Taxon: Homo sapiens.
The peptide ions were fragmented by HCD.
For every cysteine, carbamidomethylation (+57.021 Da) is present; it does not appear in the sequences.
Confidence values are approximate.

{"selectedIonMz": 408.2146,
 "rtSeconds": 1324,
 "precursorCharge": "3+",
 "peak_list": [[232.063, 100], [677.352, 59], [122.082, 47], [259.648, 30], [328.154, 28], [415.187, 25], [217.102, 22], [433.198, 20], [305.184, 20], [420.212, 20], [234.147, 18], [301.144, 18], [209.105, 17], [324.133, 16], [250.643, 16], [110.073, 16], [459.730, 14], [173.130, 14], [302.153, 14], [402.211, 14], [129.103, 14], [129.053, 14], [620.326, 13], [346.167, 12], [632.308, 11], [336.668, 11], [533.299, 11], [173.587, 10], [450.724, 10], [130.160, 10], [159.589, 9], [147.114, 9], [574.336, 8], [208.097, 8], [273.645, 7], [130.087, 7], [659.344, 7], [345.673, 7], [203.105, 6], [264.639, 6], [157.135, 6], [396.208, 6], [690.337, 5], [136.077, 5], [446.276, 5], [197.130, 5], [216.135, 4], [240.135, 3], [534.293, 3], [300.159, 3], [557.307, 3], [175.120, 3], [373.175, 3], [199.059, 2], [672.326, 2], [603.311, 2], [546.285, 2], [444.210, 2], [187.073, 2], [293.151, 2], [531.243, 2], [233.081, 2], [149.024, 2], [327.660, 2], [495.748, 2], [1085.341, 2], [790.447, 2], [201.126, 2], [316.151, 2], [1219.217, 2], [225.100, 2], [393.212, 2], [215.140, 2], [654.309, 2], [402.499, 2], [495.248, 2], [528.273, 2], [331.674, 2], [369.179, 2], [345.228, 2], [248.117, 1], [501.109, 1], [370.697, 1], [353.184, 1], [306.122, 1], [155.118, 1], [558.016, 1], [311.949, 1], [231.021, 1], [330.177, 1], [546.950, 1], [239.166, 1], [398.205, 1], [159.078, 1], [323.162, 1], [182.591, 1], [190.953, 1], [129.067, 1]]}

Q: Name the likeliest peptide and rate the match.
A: HAHSLGSLDASK (almost certain, 99%)

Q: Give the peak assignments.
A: 147.114 = y1, 234.147 = y2, 305.184 = y3, 420.212 = y4, 533.299 = y5, 620.326 = y6, 677.352 = y7, 209.105 = b2, 346.167 = b3, 173.587 = b3(2+), 433.198 = b4, 217.102 = b4(2+), 546.285 = b5, 273.645 = b5(2+), 603.311 = b6, 302.153 = b6(2+), 690.337 = b7, 345.673 = b7(2+), 402.211 = b8(2+), 459.730 = b9(2+), 495.248 = b10(2+), 129.103 = y1-H2O, 130.087 = y1-NH3, 216.135 = y2-H2O, 659.344 = y7-H2O, 330.177 = y7-H2O(2+), 328.154 = b3-H2O, 415.187 = b4-H2O, 208.097 = b4-H2O(2+), 528.273 = b5-H2O, 264.639 = b5-H2O(2+), 293.151 = b6-H2O(2+), 672.326 = b7-H2O, 336.668 = b7-H2O(2+), 393.212 = b8-H2O(2+), 450.724 = b9-H2O(2+), 159.078 = int AS, 173.130 = int SL-CO, 187.073 = int DA, 201.126 = int SL, 225.100 = int HS, 300.159 = int LDA, 316.151 = int SLD, 373.175 = int GSLD, 110.073 = imm. H, 495.748 = b10(2+) isotope

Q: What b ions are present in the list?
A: b2, b3, b4, b5, b6, b7, b8, b9 and b10.

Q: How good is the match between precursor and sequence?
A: Calculation gives m/z 408.2107, hence an error of +9.6 ppm.

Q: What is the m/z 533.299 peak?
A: The peak at m/z 533.299 is assigned to y5, which represents the last 5 residues (LDASK), charge 1+.